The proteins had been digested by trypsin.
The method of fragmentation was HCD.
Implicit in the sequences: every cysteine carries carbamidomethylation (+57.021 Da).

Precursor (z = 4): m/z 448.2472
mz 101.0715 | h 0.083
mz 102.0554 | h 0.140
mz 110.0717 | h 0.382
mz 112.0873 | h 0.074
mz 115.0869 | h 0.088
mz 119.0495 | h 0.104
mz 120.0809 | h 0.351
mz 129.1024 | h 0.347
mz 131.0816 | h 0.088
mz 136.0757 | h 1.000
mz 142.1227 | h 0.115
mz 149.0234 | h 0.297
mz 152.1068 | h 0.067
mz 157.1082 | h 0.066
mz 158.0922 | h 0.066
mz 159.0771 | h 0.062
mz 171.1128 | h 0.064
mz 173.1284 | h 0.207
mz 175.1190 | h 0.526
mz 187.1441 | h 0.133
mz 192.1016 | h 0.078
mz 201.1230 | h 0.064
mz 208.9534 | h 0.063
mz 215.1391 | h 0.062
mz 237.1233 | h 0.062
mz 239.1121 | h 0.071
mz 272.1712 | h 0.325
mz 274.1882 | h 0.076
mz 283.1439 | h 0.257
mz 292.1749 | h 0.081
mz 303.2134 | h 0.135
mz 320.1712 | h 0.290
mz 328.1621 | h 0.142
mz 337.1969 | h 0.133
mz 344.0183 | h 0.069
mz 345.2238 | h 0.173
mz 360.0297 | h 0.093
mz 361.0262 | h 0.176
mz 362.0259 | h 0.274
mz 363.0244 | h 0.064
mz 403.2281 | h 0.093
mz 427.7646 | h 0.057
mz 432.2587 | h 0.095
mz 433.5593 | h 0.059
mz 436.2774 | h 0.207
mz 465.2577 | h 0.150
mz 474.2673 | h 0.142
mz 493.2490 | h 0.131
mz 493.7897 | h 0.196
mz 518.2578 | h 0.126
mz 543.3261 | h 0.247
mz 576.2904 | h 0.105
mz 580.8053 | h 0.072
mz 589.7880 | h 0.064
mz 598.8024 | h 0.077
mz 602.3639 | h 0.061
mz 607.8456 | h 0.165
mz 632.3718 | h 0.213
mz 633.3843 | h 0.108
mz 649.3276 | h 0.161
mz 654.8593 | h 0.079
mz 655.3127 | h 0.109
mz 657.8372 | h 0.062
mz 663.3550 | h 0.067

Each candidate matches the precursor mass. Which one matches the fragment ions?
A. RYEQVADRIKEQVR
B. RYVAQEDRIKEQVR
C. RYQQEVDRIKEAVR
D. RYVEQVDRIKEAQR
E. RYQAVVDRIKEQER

The answer is C. Matched b and y ions by option: 3 for A, 3 for B, 11 for C, 2 for D and 2 for E.

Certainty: near certain, 99%
Fragment assignments: 175.1190 (y1), 274.1882 (y2), 345.2238 (y3), 474.2673 (y4), 602.3639 (y5), 436.2774 (y7^2), 493.7897 (y8^2), 543.3261 (y9^2), 607.8456 (y10^2), 320.1712 (b2), 576.2904 (b4), 157.1082 (y1-18), 158.0922 (y1-17), 427.7646 (y7-17^2), 663.3550 (y11-17^2), 292.1749 (a2), 101.0715 (imm(Q)), 102.0554 (imm(E)), 112.0873 (imm(R-17)), 136.0757 (imm(Y))